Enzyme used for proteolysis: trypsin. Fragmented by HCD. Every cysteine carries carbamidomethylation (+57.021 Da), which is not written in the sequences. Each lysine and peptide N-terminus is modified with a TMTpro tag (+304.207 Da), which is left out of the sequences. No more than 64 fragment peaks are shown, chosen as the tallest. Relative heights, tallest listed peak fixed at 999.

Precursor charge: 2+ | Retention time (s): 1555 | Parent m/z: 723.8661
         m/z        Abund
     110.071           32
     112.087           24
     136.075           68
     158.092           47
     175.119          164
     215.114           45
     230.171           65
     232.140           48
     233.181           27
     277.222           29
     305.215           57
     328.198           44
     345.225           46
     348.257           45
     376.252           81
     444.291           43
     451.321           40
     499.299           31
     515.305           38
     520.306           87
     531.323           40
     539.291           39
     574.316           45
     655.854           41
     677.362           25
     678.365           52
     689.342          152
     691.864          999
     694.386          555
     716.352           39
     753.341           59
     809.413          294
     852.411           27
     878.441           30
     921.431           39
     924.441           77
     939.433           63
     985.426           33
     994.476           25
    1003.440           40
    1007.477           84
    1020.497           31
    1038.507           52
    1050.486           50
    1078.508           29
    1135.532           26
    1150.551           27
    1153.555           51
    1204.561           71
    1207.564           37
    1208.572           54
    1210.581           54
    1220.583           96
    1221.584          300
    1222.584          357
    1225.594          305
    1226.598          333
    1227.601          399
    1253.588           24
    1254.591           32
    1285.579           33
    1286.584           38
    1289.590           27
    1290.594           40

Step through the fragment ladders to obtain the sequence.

For precursor m/z 723.8661 and charge 2+: neutral mass 1445.718 Da.

The y series goes from the C-terminus, and its starting value is water plus a proton (19.018):
y1 175.119: +156.101 = R
y2 232.140: +57.021 = G
y3 345.225: +113.085 = L/I
y4 444.291: +99.066 = V
y5 531.323: +87.032 = S
y6 694.386: +163.063 = Y
y7 809.413: +115.027 = D
y8 924.441: +115.028 = D
End of the y ladder to MH+: 522.28 = perhaps A + M(+15.99), or M + S, after taking off the terminal +304.21 (order unknown)

b fragments, read from the N-terminus, starting with one proton (1.007):
b1 376.252: +375.245 = A with the terminal +304.21
b ion 753.341: +377.089 = a gap of unknown composition
b ion 1003.440: +250.099 = perhaps S + Y (order unknown)

Between the cleavages of b 376.252 and y 924.441, by the precursor mass: 147.04 = M(+15.99)

The peptide matched here is AM[+15.9949]DDYSVIGR; its mass is calculated as 1445.715 Da. The masses do not tell L from I, so that choice is not read from the ladders.

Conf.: 99%
Peak annotations:
parent-64^2: 691.86
y6: 694.39
y7: 809.41
y1: 175.12
b4-64: 689.34
y9-64: 1007.48
b1: 376.25
y8: 924.44
imm. Y: 136.08
b6-64: 939.43
b4: 753.34
whole tag: 305.22
b7-64: 1038.51
y2: 232.14
y1-17: 158.09
y3: 345.23
a1: 348.26
b3-64: 574.32
y2-17: 215.11
y3-17: 328.20
y4: 444.29
b6: 1003.44
y5: 531.32
b6-18: 985.43
b9-18: 1254.59
y6-17: 677.36
imm. R-17: 112.09